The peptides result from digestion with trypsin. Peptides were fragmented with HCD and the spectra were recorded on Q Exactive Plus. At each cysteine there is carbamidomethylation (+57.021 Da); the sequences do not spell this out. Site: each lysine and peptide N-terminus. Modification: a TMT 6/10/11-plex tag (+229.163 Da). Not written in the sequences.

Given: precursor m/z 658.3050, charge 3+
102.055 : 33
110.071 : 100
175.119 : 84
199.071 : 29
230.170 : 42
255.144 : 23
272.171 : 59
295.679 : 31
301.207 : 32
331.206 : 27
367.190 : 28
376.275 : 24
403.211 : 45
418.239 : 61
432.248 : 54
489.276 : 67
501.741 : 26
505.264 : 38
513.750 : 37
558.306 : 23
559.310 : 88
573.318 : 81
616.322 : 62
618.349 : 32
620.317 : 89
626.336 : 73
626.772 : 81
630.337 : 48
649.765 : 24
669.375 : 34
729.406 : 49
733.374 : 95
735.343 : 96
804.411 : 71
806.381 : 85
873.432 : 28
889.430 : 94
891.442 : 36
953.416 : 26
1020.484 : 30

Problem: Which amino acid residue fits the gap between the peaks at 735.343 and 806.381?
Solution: Spacing 71.038 -> alanine (A), residue mass 71.037.

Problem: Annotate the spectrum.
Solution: 175.12: y1 +R, 331.21: y3 +GV, 418.24: y4 +S, 489.28: y5 +A, 620.32: y6 +M, 735.34: y7 +D, 806.38: y8 +A, 953.42: y9 +M[+15.9949], 301.21: b1 +A, 505.26: b3 +M[+15.9949]G, 618.35: b4 +L, 733.37: b5 +D, 804.41: b6 +A, 891.44: b7 +S, 1020.48: b8 +E, 669.38: b5-CH4SO, 873.43: b7-H2O, 102.06: imm E, 230.17: whole tag

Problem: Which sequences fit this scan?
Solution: AM[+15.9949]GLDASEM[+15.9949]ADMASGVR
Assignment confidence: confident, 99%
Could also be: n/a

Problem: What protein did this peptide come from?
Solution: Aliphatic sulfonate ABC transporter substrate-binding protein (E8L03_00975, A0ABX6NAG7), residues 257 to 273; the same sequence is also encoded elsewhere (other genes: 1).